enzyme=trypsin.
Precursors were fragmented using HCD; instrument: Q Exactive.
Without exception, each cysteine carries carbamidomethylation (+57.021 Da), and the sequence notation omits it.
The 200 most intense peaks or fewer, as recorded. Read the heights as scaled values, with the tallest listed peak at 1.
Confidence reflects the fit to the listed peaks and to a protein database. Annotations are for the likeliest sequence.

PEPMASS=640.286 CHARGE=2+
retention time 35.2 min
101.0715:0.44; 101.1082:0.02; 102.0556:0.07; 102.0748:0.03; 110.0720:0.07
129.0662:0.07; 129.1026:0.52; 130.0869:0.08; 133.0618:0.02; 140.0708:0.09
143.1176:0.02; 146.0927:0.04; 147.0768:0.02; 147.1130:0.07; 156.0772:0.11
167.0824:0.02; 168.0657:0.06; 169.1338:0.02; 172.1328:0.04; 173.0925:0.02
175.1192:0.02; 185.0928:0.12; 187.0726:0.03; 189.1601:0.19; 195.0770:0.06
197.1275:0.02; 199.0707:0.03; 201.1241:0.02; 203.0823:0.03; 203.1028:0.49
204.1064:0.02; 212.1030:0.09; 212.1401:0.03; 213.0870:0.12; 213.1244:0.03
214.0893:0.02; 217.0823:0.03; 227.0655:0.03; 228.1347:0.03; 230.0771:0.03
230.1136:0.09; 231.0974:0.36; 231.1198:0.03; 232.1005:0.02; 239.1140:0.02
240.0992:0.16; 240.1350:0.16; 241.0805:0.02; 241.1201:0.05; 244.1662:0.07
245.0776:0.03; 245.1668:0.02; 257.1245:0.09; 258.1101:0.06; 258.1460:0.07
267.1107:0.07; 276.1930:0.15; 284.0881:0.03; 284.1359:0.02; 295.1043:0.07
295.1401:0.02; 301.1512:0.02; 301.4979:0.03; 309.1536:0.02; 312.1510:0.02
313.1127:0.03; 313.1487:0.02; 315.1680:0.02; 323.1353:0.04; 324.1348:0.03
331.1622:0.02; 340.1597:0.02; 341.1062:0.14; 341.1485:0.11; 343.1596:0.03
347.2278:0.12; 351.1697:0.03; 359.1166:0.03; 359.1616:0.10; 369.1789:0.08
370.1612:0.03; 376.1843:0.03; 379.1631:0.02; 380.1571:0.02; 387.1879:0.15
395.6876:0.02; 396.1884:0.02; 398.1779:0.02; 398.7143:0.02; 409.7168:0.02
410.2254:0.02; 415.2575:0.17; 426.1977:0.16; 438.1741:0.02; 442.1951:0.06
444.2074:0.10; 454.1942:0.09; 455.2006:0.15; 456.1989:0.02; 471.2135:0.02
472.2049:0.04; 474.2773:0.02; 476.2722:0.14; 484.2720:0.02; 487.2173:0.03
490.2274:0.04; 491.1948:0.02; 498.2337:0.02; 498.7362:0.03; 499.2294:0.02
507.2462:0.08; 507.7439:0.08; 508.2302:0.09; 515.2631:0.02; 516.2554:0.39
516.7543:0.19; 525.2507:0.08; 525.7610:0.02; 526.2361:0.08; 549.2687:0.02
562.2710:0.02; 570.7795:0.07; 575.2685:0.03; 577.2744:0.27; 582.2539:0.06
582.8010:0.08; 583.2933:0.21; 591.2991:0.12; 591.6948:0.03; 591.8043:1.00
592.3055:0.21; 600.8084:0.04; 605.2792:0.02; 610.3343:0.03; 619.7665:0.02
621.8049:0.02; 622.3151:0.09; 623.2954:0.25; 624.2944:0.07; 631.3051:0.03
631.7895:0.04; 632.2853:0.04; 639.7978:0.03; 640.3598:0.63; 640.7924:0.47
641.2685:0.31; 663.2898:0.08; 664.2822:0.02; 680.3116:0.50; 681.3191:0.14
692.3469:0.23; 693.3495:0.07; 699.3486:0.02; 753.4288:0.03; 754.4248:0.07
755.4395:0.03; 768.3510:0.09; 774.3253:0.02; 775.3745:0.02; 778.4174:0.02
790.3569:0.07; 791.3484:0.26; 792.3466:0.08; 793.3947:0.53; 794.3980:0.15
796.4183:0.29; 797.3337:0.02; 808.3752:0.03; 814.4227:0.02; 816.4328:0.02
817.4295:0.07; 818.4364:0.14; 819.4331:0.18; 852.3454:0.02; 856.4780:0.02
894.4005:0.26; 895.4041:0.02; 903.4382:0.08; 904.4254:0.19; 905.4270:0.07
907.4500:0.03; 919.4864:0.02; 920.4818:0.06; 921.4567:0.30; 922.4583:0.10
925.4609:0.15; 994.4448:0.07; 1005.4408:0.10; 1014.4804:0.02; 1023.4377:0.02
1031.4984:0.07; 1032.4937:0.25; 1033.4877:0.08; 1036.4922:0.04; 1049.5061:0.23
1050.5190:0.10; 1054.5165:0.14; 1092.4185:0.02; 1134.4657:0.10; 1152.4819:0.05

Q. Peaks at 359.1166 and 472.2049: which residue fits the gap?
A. Delta = 113.0883; match: leucine or isoleucine (L/I) (residue mass 113.0841).

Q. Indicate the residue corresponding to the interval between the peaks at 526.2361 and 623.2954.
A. The residue matching the gap of 97.0593 is proline (P), residue mass 97.0528.

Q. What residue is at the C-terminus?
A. Histidine, written H.

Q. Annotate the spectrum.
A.
imm(Q)	101.0715
a1	102.0556
imm(Q) M+1	102.0748
imm(H)	110.0720
y1	156.0772
a2	217.0823
b2-H2O	227.0655
b2	245.0776
y2-NH3	267.1107
b3-H2O	284.0881
y2	284.1359
y6++	312.1510
b4-H2O	341.1062
b4	359.1166
y3	398.1779
y4-NH3	438.1741
a5	444.2074
b5-H2O	454.1942
y4	455.2006
b5	472.2049
y5	526.2361
b6-H2O	582.2539
y6	623.2954
y6 M+1	624.2944
y7-NH3	663.2898
y7	680.3116
y7 M+1	681.3191
y8-NH3	791.3484
y8-NH3 M+1	792.3466
y8	808.3752
y9-NH3	904.4254
y9-NH3 M+1	905.4270
y9	921.4567
y9 M+1	922.4583

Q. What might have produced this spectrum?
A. EDGGLQGPAGNQH
Posterior probability: 99%
Not ruled out: none in contention

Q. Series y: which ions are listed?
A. y1, y2, y3, y4, y5, y6, y7, y8 and y9.

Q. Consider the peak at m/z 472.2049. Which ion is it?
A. You are looking at b5 at m/z 472.2049, which corresponds to the first 5 residues (EDGGL), charge 1+.

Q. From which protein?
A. Focal adhesion kinase 1 (PTK2, Q00944, Gallus gallus), residues 849 to 861 (shared; other genes: 1).

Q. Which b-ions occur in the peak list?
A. b2, b4 and b5.